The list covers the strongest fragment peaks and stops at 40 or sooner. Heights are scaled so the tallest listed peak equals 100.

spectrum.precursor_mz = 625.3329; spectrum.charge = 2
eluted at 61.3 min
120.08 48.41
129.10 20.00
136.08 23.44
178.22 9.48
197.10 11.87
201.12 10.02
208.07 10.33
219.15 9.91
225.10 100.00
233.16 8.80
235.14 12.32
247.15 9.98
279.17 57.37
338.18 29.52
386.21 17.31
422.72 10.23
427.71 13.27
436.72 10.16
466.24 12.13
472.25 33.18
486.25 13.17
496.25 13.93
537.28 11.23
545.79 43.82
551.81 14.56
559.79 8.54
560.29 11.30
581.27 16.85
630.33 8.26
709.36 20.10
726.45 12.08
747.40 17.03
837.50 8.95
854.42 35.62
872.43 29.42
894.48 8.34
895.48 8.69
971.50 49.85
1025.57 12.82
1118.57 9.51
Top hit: SHLQDKYVFI
Est. probability: 99%
Also possible: none
Chemical formula: C59H88N14O16 | Calculated mass: 1248.6503 Da | Share of listed intensity explained: 68% | Bonds covered: 8 of 9 | Protein's organism: Homo sapiens
Identified fragments:
120.08 48.41 imm F
129.10 20.00 unassigned
136.08 23.44 imm Y
178.22 9.48 unassigned
197.10 11.87 a2
201.12 10.02 unassigned
208.07 10.33 unassigned
219.15 9.91 internal VF-CO
225.10 100.00 b2
233.16 8.80 unassigned
235.14 12.32 unassigned
247.15 9.98 internal VF
279.17 57.37 y2
338.18 29.52 b3
386.21 17.31 unassigned
422.72 10.23 unassigned
427.71 13.27 b7-H2O++
436.72 10.16 b7++
466.24 12.13 b4
472.25 33.18 unassigned
486.25 13.17 b8++
496.25 13.93 unassigned
537.28 11.23 unassigned
545.79 43.82 unassigned
551.81 14.56 unassigned
559.79 8.54 b9++
560.29 11.30 b9++ iso1
581.27 16.85 b5
630.33 8.26 unassigned
709.36 20.10 b6
726.45 12.08 unassigned
747.40 17.03 unassigned
837.50 8.95 unassigned
854.42 35.62 b7-H2O
872.43 29.42 b7
894.48 8.34 y7-H2O
895.48 8.69 y7-H2O iso1
971.50 49.85 b8
1025.57 12.82 y8
1118.57 9.51 b9

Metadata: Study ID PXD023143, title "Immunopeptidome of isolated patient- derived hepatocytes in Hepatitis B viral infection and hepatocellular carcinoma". The sample originates from Homo sapiens. Recorded for this sample: extract: HLA-I bound peptides (immunoprecipitation). Digestion protocol: none (no protease). Peptides were fragmented with HCD and the spectra were recorded on Orbitrap Fusion Lumos.